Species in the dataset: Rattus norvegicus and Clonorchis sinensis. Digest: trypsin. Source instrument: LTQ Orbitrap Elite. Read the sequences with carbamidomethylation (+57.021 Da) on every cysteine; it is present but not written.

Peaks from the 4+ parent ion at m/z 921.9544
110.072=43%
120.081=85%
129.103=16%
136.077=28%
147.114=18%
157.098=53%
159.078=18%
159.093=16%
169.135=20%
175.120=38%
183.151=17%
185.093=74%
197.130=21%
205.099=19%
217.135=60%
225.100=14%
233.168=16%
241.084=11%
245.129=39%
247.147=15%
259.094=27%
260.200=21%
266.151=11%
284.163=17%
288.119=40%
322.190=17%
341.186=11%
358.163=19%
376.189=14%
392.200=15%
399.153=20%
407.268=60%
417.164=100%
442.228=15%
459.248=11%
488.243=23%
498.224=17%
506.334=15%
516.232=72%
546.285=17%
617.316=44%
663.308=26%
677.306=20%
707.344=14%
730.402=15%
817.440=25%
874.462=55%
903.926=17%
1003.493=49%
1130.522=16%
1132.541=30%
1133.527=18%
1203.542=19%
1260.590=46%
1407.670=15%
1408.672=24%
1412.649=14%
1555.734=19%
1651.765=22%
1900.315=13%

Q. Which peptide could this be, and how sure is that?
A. SPVGSDGFWLTGAHFYTPLPFFGAEEGSLASHFR, very strong, 99%

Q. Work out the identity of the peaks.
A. y1 (175.120) | y2 (322.190) | y3 (459.248) | y4 (546.285) | y5 (617.316) | y6 (730.402) | y7 (817.440) | y8 (874.462) | y9 (1003.493) | y10 (1132.541) | y12 (1260.590) | y13 (1407.670) | y15 (1651.765) | b2 (185.093) | b3 (284.163) | b4 (341.186) | b14 (1412.649) | y3-NH3 (442.228) | b3-H2O (266.151) | a2 (157.098) | internal-TG (159.078) | internal-PV-CO (169.135) | internal-PV (197.130) | internal-GF (205.099) | internal-PF-CO (217.135) | internal-SH (225.100) | internal-EE-H2O (241.084) | internal-PF (245.129) | internal-EE (259.094) | internal-PFF (392.200) | immonium H (110.072) | immonium F (120.081) | immonium Y (136.077) | immonium W (159.093) | y13 isotope (1408.672)

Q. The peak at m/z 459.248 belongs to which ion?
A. The peak at m/z 459.248 is the ion y3, which here means the last 3 residues (HFR), charge 1+.